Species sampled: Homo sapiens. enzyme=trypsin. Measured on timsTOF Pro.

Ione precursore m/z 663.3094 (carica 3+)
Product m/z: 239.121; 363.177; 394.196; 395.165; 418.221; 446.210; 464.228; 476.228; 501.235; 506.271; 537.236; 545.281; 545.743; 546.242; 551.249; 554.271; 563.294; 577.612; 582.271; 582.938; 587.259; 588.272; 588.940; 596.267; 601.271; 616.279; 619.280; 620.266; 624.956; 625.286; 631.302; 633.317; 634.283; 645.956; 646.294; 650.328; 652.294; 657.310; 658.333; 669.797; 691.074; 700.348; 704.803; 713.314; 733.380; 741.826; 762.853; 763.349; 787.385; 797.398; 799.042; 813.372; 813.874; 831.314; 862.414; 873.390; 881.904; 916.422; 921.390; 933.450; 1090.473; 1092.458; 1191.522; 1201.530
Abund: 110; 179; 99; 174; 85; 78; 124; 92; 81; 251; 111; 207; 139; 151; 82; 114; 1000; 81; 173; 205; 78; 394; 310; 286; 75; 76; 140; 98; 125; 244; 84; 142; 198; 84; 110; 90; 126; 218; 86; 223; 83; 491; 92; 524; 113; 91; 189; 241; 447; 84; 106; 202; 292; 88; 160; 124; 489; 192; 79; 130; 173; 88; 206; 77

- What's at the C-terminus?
  Arginine, symbol R.

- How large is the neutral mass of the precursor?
  Multiplying (m/z − 1.00728) by 3 gives a neutral mass of 1986.906 Da.

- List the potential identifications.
  PQHTVSFTC[+71.0371]ESHGFSPR
Posterior probability: 0.99
Lower-ranked matches: -

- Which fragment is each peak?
  - y4, 506.271
- y6, 700.348
- y7, 787.385
- y7^2, 394.196
- y8, 916.422
- y9, 1090.473
- y9^2, 545.743
- y10, 1191.522
- y10^2, 596.267
- y11^2, 669.797
- y13^2, 762.853
- y14^2, 813.372
- y15^2, 881.904
- y15^3, 588.272
- b3, 363.177
- b4, 464.228
- b5, 563.294
- b6, 650.328
- b7, 797.398
- b10, 1201.530
- b10^2, 601.271
- b12^2, 713.314
- b13^2, 741.826
- y9-NH3^2, 537.236
- y10-H2O^2, 587.259
- y15-NH3^2, 873.390
- b4-H2O, 446.210
- b5-H2O, 545.281
- b12-NH3^2, 704.803
- precursor-H2O^3, 657.310
- y9^2 13C, 546.242
- y13^2 13C, 763.349
- y14^2 13C, 813.874